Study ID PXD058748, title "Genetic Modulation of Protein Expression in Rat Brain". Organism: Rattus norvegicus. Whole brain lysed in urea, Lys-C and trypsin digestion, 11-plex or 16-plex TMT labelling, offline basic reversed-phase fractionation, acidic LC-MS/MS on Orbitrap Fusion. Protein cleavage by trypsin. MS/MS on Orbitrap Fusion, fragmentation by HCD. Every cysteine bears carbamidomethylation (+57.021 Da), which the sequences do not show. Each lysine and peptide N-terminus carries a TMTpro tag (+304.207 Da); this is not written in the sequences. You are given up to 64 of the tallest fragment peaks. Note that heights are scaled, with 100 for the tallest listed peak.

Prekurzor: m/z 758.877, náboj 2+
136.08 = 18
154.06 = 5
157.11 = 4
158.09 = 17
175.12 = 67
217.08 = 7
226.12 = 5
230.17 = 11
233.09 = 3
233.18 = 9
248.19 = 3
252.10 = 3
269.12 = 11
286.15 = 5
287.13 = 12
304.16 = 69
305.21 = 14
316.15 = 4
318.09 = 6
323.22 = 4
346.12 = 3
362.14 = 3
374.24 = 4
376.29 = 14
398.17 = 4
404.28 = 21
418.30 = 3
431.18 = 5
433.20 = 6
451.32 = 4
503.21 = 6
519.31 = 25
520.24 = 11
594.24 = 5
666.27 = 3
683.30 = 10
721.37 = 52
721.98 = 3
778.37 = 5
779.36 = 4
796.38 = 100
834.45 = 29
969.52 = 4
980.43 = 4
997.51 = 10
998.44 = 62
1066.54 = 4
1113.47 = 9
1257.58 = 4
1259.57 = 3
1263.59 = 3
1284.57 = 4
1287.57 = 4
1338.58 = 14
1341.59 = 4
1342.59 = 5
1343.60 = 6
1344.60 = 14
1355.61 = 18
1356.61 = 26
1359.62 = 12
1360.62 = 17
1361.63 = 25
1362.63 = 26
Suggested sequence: VDSDLYSEER [0.99]
Modifications: only the fixed ones
Matched intensity: 70%
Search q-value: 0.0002
Protein match: Interferon gamma inducible protein, isoform CRA_a (Ifi47, A6HDU9)
Protein positions: 202-211
Species: Rattus norvegicus
Peak annotations:
136.08 = 18 immonium Y
154.06 = 5 n/a
157.11 = 4 y1-18
158.09 = 17 y1-17
175.12 = 67 y1
217.08 = 7 int(SE)
226.12 = 5 n/a
230.17 = 11 n/a
233.09 = 3 n/a
233.18 = 9 n/a
248.19 = 3 n/a
252.10 = 3 n/a
269.12 = 11 n/a
286.15 = 5 y2-18
287.13 = 12 y2-17
304.16 = 69 y2
305.21 = 14 tag ion
316.15 = 4 int(SDL)
318.09 = 6 int(DSD)
323.22 = 4 n/a
346.12 = 3 int(SEE)
362.14 = 3 n/a
374.24 = 4 n/a
376.29 = 14 a1
398.17 = 4 n/a
404.28 = 21 b1
418.30 = 3 n/a
431.18 = 5 int(DSDL)
433.20 = 6 y3
451.32 = 4 n/a
503.21 = 6 y4-17
519.31 = 25 b2
520.24 = 11 y4
594.24 = 5 n/a
666.27 = 3 y5-17
683.30 = 10 y5
721.37 = 52 b4
721.98 = 3 n/a
778.37 = 5 y6-18
779.36 = 4 y6-17
796.38 = 100 y6
834.45 = 29 b5
969.52 = 4 a6
980.43 = 4 y8-18
997.51 = 10 b6
998.44 = 62 y8
1066.54 = 4 b7-18
1113.47 = 9 y9
1257.58 = 4 n/a
1259.57 = 3 n/a
1263.59 = 3 n/a
1284.57 = 4 n/a
1287.57 = 4 n/a
1338.58 = 14 n/a
1341.59 = 4 n/a
1342.59 = 5 n/a
1343.60 = 6 n/a
1344.60 = 14 n/a
1355.61 = 18 n/a
1356.61 = 26 n/a
1359.62 = 12 n/a
1360.62 = 17 n/a
1361.63 = 25 n/a
1362.63 = 26 n/a